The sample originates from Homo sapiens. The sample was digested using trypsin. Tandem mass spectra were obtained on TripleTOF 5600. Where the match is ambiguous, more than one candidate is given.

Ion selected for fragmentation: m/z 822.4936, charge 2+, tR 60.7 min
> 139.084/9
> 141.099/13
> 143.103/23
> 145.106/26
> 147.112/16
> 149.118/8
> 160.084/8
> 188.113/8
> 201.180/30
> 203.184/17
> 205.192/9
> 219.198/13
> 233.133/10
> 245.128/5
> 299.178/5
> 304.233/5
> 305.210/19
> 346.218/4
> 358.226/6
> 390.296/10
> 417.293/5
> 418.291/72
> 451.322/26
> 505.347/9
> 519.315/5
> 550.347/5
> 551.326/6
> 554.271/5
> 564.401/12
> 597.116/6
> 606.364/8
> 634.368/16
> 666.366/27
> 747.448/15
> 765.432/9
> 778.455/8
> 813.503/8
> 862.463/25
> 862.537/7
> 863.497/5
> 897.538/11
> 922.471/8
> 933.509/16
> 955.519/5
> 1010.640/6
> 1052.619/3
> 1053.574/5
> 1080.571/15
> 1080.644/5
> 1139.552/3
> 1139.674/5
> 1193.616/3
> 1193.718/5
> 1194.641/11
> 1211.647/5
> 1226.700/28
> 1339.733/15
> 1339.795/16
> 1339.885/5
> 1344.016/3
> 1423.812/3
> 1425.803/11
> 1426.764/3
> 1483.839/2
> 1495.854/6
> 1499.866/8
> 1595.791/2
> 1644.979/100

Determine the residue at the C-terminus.
Lysine (K).

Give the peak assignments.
{"intact tag": 305.210, "a1+": 390.296, "b1+": 418.291, "y1+": 451.322, "y2+": 564.401, "b3+": 634.368, "b4+": 747.448, "parent-H2O++": 813.503, "y5+": 897.538, "b6+": 933.509, "b7+": 1080.571, "y7+": 1139.674, "y8+": 1226.700}

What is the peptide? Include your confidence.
{"(itraq8)-ISELDAFLK(itraq8)": 0.99}

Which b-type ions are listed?
b1, b3, b4, b6 and b7.

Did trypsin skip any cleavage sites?
None were missed.

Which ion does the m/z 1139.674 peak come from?
m/z 1139.674 is y7+: the last 7 residues (ELDAFLK), charge 1+.